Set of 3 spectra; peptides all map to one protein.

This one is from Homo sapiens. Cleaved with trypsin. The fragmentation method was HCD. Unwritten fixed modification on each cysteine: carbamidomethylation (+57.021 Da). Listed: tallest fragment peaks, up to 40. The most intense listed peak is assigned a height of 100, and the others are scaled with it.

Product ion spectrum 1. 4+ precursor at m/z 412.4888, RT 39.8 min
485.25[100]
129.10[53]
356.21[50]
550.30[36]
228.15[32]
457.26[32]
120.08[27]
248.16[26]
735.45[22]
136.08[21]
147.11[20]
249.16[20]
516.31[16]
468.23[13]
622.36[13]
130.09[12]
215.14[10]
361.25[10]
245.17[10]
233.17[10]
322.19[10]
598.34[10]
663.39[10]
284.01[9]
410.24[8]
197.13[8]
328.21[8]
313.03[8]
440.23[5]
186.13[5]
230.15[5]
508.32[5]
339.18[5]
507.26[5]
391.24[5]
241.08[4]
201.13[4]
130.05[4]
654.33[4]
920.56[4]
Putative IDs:
- RAQELEGKLNFLTK (confidence 0.99)
Ions assigned: Imm-F 120.08 | y1-H2O 129.10 | y1-NH3 130.09 | y1 147.11 | internal GK 186.13 | internal LT-H2O 197.13 | internal LT 215.14 | b2 228.15 | y2-H2O 230.15 | y2 248.16 | a3 328.21 | b3-NH3 339.18 | b3 356.21 | y3 361.25 | a4 457.26 | b4-NH3 468.23 | b4 485.25 | y4 508.32 | y9-H2O(2+) 516.31 | b5 598.34 | y5 622.36 | y6 735.45 | y8 920.56

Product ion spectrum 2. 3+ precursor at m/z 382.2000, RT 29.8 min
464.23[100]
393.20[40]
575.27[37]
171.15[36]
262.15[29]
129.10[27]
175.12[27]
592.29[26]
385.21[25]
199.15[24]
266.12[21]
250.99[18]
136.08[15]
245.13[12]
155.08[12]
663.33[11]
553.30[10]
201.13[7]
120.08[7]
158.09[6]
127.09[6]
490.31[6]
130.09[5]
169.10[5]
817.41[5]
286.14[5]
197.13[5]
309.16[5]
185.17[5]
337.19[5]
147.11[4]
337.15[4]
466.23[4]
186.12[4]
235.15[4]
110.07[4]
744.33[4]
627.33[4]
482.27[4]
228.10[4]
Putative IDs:
- VVEGPAQAMSR (confidence 0.99)
Ions assigned: internal GP-CO 127.09 | internal GP 155.08 | y1-NH3 158.09 | internal PA 169.10 | a2 171.15 | y1 175.12 | b2 199.15 | y2-NH3 245.13 | y2 262.15 | internal VEG 286.14 | b4 385.21 | y3 393.20 | y4 464.23 | b5 482.27 | b6 553.30 | y5-NH3 575.27 | y5 592.29 | y6 663.33 | y8 817.41

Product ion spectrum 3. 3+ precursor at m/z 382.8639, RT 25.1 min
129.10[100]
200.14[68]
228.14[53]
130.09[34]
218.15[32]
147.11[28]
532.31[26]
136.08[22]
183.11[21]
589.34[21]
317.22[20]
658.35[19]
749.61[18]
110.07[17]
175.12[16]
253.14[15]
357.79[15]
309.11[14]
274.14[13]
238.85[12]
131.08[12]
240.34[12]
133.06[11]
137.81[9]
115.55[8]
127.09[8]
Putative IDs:
- NLDQSGTNVAK (confidence 0.99)
Ions assigned: y1-H2O 129.10 | y1-NH3 130.09 | y1 147.11 | a2 200.14 | y2 218.15 | b2 228.14 | y3 317.22 | y5 532.31 | y6 589.34 | y7-H2O 658.35

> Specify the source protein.
Apolipoprotein L2 (APOL2, Q9BQE5).

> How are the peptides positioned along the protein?
NLDQSGTNVAK (183-193), VVEGPAQAMSR (260-270), RAQELEGKLNFLTK (313-326).

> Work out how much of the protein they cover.
Covered: 36 of 337 residues = 11%.